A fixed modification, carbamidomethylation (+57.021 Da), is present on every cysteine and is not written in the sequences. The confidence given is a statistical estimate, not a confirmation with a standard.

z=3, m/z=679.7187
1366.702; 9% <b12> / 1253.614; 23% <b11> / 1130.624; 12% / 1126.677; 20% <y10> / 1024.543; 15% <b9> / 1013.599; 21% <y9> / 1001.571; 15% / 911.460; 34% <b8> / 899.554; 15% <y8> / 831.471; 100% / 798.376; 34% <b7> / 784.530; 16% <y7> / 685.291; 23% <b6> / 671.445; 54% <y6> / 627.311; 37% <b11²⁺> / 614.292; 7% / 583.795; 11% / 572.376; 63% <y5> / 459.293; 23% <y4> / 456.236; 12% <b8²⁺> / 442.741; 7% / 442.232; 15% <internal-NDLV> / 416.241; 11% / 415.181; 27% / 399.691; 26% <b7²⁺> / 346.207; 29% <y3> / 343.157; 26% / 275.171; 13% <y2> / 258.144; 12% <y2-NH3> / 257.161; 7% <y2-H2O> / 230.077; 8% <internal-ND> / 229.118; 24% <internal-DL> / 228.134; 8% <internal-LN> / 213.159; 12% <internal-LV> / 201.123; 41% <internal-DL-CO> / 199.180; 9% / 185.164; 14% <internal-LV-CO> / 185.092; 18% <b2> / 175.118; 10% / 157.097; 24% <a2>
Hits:
  SPYEAHLILNDLVLLAQK	firm
Mods: none | Formula: C94H153N23O27 | Intensity explained: 74% | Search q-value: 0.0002 | Protein: Uncharacterized protein aq_460 (aq_460, O66765) | Protein positions: 102-119 | Termini: one end was not made by the enzyme

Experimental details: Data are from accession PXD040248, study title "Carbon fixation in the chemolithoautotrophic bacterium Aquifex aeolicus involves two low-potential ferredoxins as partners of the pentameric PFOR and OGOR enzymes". Sample species: Aquifex aeolicus. Recorded for this sample: strain: VF5; material: cells; medium: SME mineral medium with thiosulfate under H2/CO2; time: late exponential phase; extract: total protein extract (5% SDS), S-Trap digestion. enzyme=trypsin. Acquisition details: instrument Q Exactive, fragmentation HCD.